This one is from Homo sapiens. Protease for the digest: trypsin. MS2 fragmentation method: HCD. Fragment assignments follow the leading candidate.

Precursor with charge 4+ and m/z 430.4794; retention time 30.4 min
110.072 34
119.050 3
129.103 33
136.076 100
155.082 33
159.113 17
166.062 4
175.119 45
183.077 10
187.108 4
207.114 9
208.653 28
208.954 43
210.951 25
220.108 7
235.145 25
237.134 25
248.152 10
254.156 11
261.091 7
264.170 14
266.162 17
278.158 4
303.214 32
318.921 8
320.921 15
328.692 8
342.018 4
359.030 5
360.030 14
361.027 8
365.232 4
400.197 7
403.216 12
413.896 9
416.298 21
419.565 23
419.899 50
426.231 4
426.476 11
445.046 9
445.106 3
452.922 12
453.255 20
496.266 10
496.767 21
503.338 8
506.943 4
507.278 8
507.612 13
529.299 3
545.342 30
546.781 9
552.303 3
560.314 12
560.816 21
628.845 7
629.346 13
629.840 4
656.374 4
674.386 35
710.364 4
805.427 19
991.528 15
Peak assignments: 110.072: imm(H), 136.076: imm(Y), 159.113: int. SV-CO, 175.119: y1, 183.077: b2-H2O, 187.108: int. SV, 208.653: y3^2+, 237.134: int. VH, 261.091: int. ME, 264.170: y4-H2O^2+, 266.162: int. HK, 303.214: y2, 328.692: y5-H2O^2+, 365.232: int. VHK, 400.197: int. YVH, 403.216: y6^2+, 416.298: y3, 419.565: y10^3+, 496.266: y8^2+, 506.943: y12^3+, 545.342: y4, 560.314: y9^2+, 628.845: y10^2+, 656.374: y5-H2O, 674.386: y5, 710.364: b6-H2O, 805.427: y6, 991.528: y8
Assignment: EAYVHKSVMEELKR (prob. 99%)
Molecular formula: C75H123N21O23S
Calculated monoisotopic mass: 1717.8821 Da
Mass error: +3.7 ppm
Share of listed intensity explained: 53%
Neutral mass: 1717.888 Da
Residues whose order the peaks leave open: E1-A2, Y3-V4, S7-V8